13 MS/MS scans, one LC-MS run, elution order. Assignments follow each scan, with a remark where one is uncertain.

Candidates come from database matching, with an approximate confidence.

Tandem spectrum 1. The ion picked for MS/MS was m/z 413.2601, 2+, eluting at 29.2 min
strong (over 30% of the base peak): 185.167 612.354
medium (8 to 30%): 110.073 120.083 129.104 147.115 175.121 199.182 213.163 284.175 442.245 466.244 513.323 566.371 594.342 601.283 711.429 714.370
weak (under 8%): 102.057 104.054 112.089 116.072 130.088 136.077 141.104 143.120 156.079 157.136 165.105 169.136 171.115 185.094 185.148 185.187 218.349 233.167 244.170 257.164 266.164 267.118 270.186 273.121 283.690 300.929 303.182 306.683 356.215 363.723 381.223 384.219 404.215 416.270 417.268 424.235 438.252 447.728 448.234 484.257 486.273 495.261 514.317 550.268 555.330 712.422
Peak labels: H immonium at 110.07, y1-18 at 129.10, y1-17 at 130.09, internal GI-28 at 143.12, y1 at 147.12, internal GI at 171.12, a2 at 185.17, b2 at 213.16, y2-18 at 266.16, b3 at 270.19, y2 at 284.18, y6^2 at 306.68, y7^2 at 356.22, y4-18 at 424.24, y4 at 442.25, y5 at 555.33, y6-18 at 594.34, y6 at 612.35, y7 at 711.43
What it could be:
1. LVGIGTHK as its M+1 isotope, 99%
Elemental formula: C37H65N11O10

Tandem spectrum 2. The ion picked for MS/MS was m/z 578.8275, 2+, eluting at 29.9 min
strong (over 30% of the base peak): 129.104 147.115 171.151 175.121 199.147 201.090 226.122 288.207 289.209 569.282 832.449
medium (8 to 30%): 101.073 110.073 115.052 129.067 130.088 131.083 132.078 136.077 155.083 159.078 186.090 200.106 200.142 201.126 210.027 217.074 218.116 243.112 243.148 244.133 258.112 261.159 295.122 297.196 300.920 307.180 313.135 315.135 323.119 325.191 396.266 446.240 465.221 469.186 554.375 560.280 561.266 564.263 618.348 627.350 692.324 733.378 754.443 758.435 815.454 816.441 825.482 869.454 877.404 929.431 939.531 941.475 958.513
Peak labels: Q immonium at 101.07, a2 at 171.15, b2 at 199.15, y2-18 at 200.11, y2-17 at 201.09, y2 at 218.12, y3-17 at 258.11, y4-17 at 315.14, b5 at 554.38, b7 at 754.44, b8 at 825.48, b10 at 939.53, y10-17 at 941.48, y10 at 958.51
What it could be:
1. VVNKIEAAGGQA, 70%

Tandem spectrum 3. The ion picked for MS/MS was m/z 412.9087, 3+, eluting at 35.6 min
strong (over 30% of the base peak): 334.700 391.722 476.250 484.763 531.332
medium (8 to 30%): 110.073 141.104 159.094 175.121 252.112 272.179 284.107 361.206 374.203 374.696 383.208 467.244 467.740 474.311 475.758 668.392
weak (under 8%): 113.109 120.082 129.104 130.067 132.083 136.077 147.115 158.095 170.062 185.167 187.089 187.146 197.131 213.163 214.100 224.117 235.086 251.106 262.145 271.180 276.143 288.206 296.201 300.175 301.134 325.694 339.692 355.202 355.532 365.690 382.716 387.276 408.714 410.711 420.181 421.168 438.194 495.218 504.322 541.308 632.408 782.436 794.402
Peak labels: no ion series assigned
What it could be: unidentified

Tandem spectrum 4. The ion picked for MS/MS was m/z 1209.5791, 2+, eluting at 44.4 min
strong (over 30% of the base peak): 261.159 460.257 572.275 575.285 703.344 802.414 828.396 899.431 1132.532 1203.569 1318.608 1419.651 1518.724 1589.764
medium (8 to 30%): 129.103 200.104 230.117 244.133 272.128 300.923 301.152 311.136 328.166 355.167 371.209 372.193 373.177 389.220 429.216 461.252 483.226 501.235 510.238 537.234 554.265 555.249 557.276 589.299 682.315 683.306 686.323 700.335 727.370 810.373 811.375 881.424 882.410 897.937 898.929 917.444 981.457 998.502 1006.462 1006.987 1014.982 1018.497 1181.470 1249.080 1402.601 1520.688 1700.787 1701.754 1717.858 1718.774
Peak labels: y1-18 at 129.10, internal QA at 200.10, internal TQ at 230.12, a3 at 244.13, y2 at 261.16, b3 at 272.13, internal TQA at 301.15, internal QAQ at 328.17, b4-18 at 355.17, y3-18 at 371.21, y3-17 at 372.19, b4 at 373.18, y3 at 389.22, internal TQAQ at 429.22, y4 at 460.26, b5-18 at 483.23, b5 at 501.24, b6-18 at 554.27, b6-17 at 555.25, y5-18 at 557.28, b6 at 572.28, y5 at 575.29, b7-17 at 683.31, y6-17 at 686.32, b7 at 700.34, y6 at 703.34, y7 at 802.41, b8-17 at 811.38, b8 at 828.40, b9-18 at 881.42, b9-17 at 882.41, b9 at 899.43, y8 at 917.44, b10 at 998.50, y9 at 1018.50, y10 at 1132.53, y11 at 1203.57, y12 at 1318.61, y13 at 1419.65, y14 at 1518.72, y15 at 1589.76, y16-17 at 1700.79
What it could be:
1. DGVTQAQQAVTDANTDVQDAQNK as its M+1 isotope, 99%
Elemental formula: C96H157N31O42

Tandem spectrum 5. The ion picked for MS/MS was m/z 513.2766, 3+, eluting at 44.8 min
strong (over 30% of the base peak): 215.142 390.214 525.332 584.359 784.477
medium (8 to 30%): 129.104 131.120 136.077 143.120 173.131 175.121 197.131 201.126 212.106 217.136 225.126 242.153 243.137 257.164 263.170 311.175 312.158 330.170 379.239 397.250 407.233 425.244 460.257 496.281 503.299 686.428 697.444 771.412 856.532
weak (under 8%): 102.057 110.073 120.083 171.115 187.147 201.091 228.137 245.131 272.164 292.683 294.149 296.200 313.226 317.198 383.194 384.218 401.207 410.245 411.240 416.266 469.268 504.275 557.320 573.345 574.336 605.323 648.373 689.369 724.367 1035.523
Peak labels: E immonium at 102.06, F immonium at 120.08, Y immonium at 136.08, y1 at 175.12, a2 at 217.14, b2 at 245.13, y4 at 390.21, y5 at 503.30, y6 at 574.34, y7 at 689.37, b9 at 1035.52
What it could be:
1. PFIKEYADAIGASR, 80%

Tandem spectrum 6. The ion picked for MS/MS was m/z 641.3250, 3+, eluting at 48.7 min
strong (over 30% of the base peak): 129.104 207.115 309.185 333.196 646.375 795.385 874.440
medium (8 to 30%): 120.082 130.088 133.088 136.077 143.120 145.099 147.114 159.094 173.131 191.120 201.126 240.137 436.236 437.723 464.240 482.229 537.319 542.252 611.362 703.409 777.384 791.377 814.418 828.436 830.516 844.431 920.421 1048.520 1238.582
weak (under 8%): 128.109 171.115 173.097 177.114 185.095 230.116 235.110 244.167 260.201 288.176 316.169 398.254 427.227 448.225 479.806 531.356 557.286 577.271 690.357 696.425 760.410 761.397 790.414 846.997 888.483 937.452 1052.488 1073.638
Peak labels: y1-18 at 129.10, y1-17 at 130.09, Y immonium at 136.08, internal GI-28 at 143.12, y1 at 147.11, W immonium at 159.09, internal GI at 171.12, internal SL-28 at 173.13, internal PS at 185.10, internal SL at 201.13, a2 at 207.12, b2 at 235.11, y2-17 at 316.17, y2 at 333.20, y7^2 at 437.72, y3 at 448.23, internal PSLED at 542.25, y9-18^2 at 557.29, y4 at 577.27, y5 at 690.36, y6 at 777.38, b7 at 791.38, b14^2 at 795.39, y14^2 at 844.43, y7 at 874.44, b8 at 920.42, b9 at 1048.52
What it could be:
1. AYGIRDDEKPSLEDWK, 99%
Elemental formula: C85H128N22O29; Error: +16.3 ppm

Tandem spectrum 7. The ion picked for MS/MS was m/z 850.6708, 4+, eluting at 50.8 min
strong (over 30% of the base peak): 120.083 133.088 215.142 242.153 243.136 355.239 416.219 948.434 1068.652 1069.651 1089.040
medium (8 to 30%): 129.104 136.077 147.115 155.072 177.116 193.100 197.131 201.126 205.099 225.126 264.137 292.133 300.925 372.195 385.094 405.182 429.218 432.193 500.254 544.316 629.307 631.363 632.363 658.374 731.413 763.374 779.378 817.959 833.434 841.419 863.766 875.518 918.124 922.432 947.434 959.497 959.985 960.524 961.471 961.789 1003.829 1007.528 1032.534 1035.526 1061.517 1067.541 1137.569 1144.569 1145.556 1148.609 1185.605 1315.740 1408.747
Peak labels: F immonium at 120.08, y1-18 at 129.10, Y immonium at 136.08, y1 at 147.12, a2 at 215.14, b2-18 at 225.13, b2 at 243.14, b3-18 at 372.20, internal FGAE at 405.18, y4 at 416.22, b4-18 at 429.22, b5-18 at 500.25, y5 at 544.32, b14-18^2 at 763.37, y25^3 at 863.77, y26^3 at 918.12, y29^3 at 1003.83, y21^2 at 1089.04, y10 at 1185.61
What it could be:
1. ELFGAEYANVQPHSGSQANAAAYM[+15.9949]AFLKPGDK as its M+1 isotope, 85%
Elemental formula: C151H224N40O48S

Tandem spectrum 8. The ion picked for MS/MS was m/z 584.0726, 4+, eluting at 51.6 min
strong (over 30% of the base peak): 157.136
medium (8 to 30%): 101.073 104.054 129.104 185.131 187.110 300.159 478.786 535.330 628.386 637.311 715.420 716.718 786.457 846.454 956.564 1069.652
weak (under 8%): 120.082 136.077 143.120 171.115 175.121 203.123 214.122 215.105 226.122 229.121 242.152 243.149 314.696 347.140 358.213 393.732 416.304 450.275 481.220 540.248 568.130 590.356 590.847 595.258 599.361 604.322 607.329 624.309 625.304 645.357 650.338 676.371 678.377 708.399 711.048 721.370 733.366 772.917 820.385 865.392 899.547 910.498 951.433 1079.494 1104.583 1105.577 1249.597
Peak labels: Q immonium at 101.07, M immonium at 104.05, F immonium at 120.08, internal IG-28 at 143.12, a2 at 157.14, internal IG at 171.12, y1 at 175.12, b2 at 185.13, internal DV-28 at 187.11, internal VN at 214.12, internal DV at 215.11, internal ID at 229.12, internal QI at 242.15, internal NK at 243.15, b3 at 300.16, y5^2 at 314.70, internal SMQ at 347.14, y6^2 at 358.21, y7^2 at 393.73, y3 at 416.30, y8^2 at 450.28, y9^2 at 478.79, y10^2 at 535.33, y11-18^2 at 590.36, y11-17^2 at 590.85, y11^2 at 599.36, y5 at 628.39, y17^3 at 645.36, y18^3 at 678.38, y13^2 at 708.40, y6 at 715.42, y19^3 at 716.72, y14^2 at 772.92, y7 at 786.46, y15^2 at 846.45, y8 at 899.55, y16^2 at 910.50, y9 at 956.56, y10 at 1069.65
What it could be:
1. AIDVNKFESMQIGLASPDKIR as its M+1 isotope, 98%
Elemental formula: C102H170N28O32S

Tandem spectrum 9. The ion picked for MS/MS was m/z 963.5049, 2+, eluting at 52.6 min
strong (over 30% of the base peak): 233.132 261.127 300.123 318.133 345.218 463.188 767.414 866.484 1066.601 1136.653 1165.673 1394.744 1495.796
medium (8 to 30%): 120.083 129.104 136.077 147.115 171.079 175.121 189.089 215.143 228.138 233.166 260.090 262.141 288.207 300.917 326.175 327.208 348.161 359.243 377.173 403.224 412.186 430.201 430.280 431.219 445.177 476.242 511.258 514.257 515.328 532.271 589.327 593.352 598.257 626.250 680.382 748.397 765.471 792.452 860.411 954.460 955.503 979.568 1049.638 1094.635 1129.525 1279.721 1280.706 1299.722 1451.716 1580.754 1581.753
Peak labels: Y immonium at 136.08, b2-18 at 171.08, y1 at 175.12, b2 at 189.09, internal IT at 215.14, y2 at 288.21, b3-18 at 300.12, b3 at 318.13, y3 at 359.24, a4 at 403.22, internal TN[+0.9840]NV at 430.20, y4 at 430.28, b4 at 431.22, b5-18 at 514.26, b5 at 532.27, y5 at 593.35, y6 at 680.38, y14^2 at 748.40, y7 at 767.41, b8 at 860.41, y8 at 866.48, y9 at 979.57, y10 at 1066.60, y11 at 1165.67, y12 at 1279.72, y13 at 1394.74, y14 at 1495.80
What it could be:
1. STEITN[+0.9840]NVSLVSSYAAIR, 65%
2. STEITNN[+0.9840]VSLVSSYAAIR, 30%
The site of the modification is ambiguous.

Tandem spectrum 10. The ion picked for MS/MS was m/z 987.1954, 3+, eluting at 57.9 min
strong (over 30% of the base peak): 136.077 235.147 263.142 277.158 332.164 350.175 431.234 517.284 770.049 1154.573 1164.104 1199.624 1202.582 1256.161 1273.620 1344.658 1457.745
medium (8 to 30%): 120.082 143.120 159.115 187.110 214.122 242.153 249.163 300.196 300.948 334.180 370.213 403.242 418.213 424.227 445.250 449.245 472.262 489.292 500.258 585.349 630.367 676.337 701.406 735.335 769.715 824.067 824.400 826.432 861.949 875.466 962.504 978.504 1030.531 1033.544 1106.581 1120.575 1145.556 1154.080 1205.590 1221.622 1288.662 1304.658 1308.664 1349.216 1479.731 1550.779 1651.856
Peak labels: Y immonium at 136.08, internal VS-28 at 159.12, internal VS at 187.11, a2 at 235.15, internal GAL at 242.15, internal YL-28 at 249.16, b2 at 263.14, internal YL at 277.16, internal SVI at 300.20, b3-18 at 332.16, internal GYL at 334.18, b3 at 350.18, b4-18 at 431.23, b4 at 449.25, y7 at 735.34, y16^2 at 826.43, y17^2 at 861.95, y22^2 at 1106.58, b11-18 at 1120.58, y23^2 at 1164.10, y24^2 at 1199.62, y12 at 1205.59, y25^2 at 1256.16, y13 at 1304.66, y27^2 at 1349.22, y16 at 1651.86
What it could be:
1. YVSVIAN[+0.9840]GGYLVAPHIVGALTQGQSNSDK, 90%
Elemental formula: C131H207N35O43; Error: +18.8 ppm

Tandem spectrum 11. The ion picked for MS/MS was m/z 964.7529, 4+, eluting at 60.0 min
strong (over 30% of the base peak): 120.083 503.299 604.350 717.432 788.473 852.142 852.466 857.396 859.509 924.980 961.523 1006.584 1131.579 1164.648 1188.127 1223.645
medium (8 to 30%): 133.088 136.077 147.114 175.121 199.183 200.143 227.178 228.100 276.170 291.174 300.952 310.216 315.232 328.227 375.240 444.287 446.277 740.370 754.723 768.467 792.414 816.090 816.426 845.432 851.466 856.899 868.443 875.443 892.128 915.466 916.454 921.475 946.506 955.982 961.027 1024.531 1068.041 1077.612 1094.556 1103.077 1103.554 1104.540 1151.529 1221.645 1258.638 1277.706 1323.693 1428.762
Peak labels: F immonium at 120.08, y1 at 175.12, y2 at 276.17, y3 at 375.24, y4 at 446.28, y5 at 503.30, y6 at 604.35, y7 at 717.43, b22^3 at 754.72, y8 at 788.47, b23^3 at 792.41, b24^3 at 816.09, b24^3 13C at 816.43, y19-18^2 at 852.47, y9 at 859.51, b16^2 at 875.44, b17-17^2 at 916.45, b17^2 at 924.98, y21-18^2 at 946.51, y10 at 1006.58, y11 at 1077.61, b21-17^2 at 1094.56, b21^2 at 1103.08, b22^2 at 1131.58, y12 at 1164.65, b23^2 at 1188.13, b24^2 at 1223.65, b25-17^2 at 1258.64, y28^2 at 1323.69
What it could be:
1. EQLGHFSPLTVTSTNHVPTSAGLASSASAFAALTGAVTR as its M+1 isotope, 80%
2. EQ[+0.9840]LGHFSPLTVTSTNHVPTSAGLASSASAFAALTGAVTR, 5%
The extra dalton could be deamidation or an isotope peak.

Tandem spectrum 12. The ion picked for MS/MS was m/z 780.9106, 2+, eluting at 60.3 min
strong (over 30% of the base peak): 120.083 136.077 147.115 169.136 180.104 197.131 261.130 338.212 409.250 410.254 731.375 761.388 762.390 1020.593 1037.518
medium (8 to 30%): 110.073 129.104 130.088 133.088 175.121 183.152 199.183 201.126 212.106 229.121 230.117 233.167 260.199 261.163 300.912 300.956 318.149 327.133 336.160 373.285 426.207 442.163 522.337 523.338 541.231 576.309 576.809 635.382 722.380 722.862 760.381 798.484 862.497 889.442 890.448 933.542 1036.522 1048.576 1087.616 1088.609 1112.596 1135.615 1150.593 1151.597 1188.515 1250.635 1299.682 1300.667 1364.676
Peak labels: F immonium at 120.08, y1-18 at 129.10, y1-17 at 130.09, y1 at 147.12, a2 at 169.14, b2 at 197.13, y2 at 260.20, internal PND at 327.13, y3 at 373.29, b4 at 426.21, internal PNDN[+0.9840] at 442.16, b5 at 541.23, y5 at 635.38, y13-18^2 at 722.38, y13-17^2 at 722.86, y13^2 at 731.38, y7 at 862.50, y8 at 933.54, y9 at 1020.59, y10 at 1135.62, b11 at 1188.52, y11 at 1250.64, y12 at 1364.68
What it could be:
1. VPNDN[+0.9840]SANLFDLIK, 99%
Elemental formula: C69H109N17O24; Error: +15.1 ppm

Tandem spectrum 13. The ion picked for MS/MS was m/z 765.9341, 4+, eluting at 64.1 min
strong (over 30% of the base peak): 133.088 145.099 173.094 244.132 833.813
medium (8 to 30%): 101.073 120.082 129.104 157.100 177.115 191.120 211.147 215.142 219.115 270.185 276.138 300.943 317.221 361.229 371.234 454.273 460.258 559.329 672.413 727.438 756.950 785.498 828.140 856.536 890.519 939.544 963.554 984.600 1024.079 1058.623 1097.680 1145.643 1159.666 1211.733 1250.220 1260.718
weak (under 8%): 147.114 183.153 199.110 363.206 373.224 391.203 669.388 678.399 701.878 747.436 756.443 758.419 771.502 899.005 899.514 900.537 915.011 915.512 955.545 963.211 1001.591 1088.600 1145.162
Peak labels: Q immonium at 101.07, F immonium at 120.08, a2 at 145.10, b2 at 173.09, internal LP-28 at 183.15, internal AF-28 at 191.12, internal PT at 199.11, internal LP at 211.15, internal AF at 219.12, b3 at 244.13, internal AFG at 276.14, a4 at 363.21, y3 at 373.22, b4 at 391.20, y4 at 460.26, y5 at 559.33, y6 at 672.41, y13^2 at 727.44, y7 at 785.50, y22^3 at 833.81, y8 at 856.54, y24^3 at 890.52, y16^2 at 899.01, y16^2 13C at 899.51, y25^3 at 939.54, y17^2 at 955.55, y26^3 at 963.21, y26^3 13C at 963.55, y9 at 984.60, y18^2 at 1024.08, y19^2 at 1088.60, y10 at 1097.68, y20^2 at 1145.16, y11 at 1211.73, y22^2 at 1250.22
What it could be:
1. TAAFGLPILEHIDLDNKNIQALIVSPTR as its M+1 isotope, 99%
Elemental formula: C138H227N37O41

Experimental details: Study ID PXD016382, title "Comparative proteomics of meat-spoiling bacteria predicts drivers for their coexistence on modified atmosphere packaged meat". The sample: material: bacterial cells; medium: meat simulation medium; time: exponential growth phase. Cleavage enzyme: trypsin. The spectra come from Q Exactive HF-X, and fragmentation was by HCD.